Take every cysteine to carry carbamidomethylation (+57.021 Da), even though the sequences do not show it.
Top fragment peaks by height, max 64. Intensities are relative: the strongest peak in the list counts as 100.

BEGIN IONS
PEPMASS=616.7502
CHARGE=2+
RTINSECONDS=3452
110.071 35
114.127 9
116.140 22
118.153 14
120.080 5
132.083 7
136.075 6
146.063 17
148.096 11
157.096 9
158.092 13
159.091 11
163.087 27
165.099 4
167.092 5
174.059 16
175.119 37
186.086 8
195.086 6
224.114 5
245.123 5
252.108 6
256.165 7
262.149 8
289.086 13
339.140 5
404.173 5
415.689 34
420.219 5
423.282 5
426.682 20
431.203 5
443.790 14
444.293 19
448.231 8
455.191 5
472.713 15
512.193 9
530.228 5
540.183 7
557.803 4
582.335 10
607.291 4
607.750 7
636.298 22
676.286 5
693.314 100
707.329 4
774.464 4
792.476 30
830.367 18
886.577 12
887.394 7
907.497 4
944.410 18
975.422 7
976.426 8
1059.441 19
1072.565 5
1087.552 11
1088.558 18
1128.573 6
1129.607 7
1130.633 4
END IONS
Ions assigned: 175.119 = y1 +R, 262.149 = y2 +S, 448.231 = y3 +W, 636.298 = y5 +GM, 693.314 = y6 +G, 830.367 = y7 +H, 415.689 = y7(2+), 887.394 = y8 +G, 944.410 = y9 +G, 472.713 = y9(2+), 1059.441 = y10 +D, 530.228 = y10(2+), 174.059 = b1 +[+42.0106]-M, 289.086 = b2 +D, 540.183 = b5 +GGH, 158.092 = y1-17, 245.123 = y2-17, 431.203 = y3-17, 676.286 = y6-17, 146.063 = a1, 512.193 = a5, 607.750 = prec-18(2+), 167.092 = int GH-28, 195.086 = int GH, 252.108 = int GGH, 110.071 = imm. H, 159.091 = imm. W
Proposed sequence: [+42.0106]-MDGGHGGMWSR
Conf.: very strong, 99%
Next best: none
Mods: acetylation on the N-terminus
Theoretical neutral mass: 1231.4863 Da
Error: -0.3 ppm
Protein: Protein zwilch (Zwilch, G3X9Z0)
Residues: 1-11
Measured neutral mass: 1231.486 Da
Order not fixed by the main ion series: G7-M8

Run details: Sample species: Mus musculus. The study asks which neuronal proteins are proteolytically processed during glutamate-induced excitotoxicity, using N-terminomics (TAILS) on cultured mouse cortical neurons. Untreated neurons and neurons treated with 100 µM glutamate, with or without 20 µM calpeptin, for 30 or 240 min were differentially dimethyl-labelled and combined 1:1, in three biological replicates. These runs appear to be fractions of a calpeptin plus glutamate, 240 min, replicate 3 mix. Conditions of this sample: strain: C57BL/6; material: primary cortical neurons (embryonic, 7 days in vitro); medium: neurobasal medium with B27; extract: N-terminal peptide enrichment (TAILS); fraction: fraction 1. Digestion was done with trypsin. Acquired on LTQ Orbitrap with HCD.